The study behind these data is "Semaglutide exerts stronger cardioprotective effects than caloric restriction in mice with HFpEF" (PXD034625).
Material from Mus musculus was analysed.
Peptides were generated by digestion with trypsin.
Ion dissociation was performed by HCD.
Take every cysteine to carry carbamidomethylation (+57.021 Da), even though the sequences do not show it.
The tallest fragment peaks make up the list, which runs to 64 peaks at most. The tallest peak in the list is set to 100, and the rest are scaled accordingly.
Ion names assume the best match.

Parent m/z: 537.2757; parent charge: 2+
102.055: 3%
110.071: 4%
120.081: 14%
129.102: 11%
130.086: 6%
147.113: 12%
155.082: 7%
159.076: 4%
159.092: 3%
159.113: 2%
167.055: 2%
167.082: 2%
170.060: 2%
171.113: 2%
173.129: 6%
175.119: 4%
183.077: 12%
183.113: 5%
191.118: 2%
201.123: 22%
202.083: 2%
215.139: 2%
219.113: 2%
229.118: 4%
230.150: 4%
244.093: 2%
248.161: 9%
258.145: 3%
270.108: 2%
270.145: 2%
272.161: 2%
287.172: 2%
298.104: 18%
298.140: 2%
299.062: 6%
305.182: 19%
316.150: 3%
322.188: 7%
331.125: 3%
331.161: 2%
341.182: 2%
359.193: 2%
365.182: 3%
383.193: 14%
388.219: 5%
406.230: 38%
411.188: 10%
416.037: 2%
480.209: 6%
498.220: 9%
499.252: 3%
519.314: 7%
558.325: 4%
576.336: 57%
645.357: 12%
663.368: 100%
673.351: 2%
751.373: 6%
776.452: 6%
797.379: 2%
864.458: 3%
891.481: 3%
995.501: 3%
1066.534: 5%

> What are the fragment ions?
{"y1": 147.113, "y2": 248.161, "y3": 305.182, "y4": 406.230, "y5": 519.314, "y6": 576.336, "y7": 663.368, "y8": 776.452, "y9": 891.481, "b2": 183.077, "b3": 298.104, "b4": 411.188, "b5": 498.220, "y1-H2O": 129.102, "y1-NH3": 130.086, "y2-H2O": 230.150, "y3-H2O": 287.172, "y4-H2O": 388.219, "y6-H2O": 558.325, "y7-H2O": 645.357, "b5-H2O": 480.209, "a2": 155.082, "a3": 270.108, "a4": 383.193, "internal TG": 159.076, "internal GI": 171.113, "internal LS-CO": 173.129, "internal LS-H2O": 183.113, "internal LS": 201.123, "internal IT": 215.139, "internal DL": 229.118, "internal LSG": 258.145, "internal GIT": 272.161, "internal DLS-H2O": 298.140, "internal DLS": 316.150, "internal SGIT": 359.193}

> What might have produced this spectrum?
[Gln->pyro-Glu]-QADLSGITGTK [very high, 99%]

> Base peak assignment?
m/z 663.368: y7, the last 7 residues (SGITGTK), charge 1+.

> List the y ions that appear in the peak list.
y1, y2, y3, y4, y5, y6, y7, y8 and y9.

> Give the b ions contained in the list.
b2, b3, b4 and b5.

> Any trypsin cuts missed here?
No site was missed.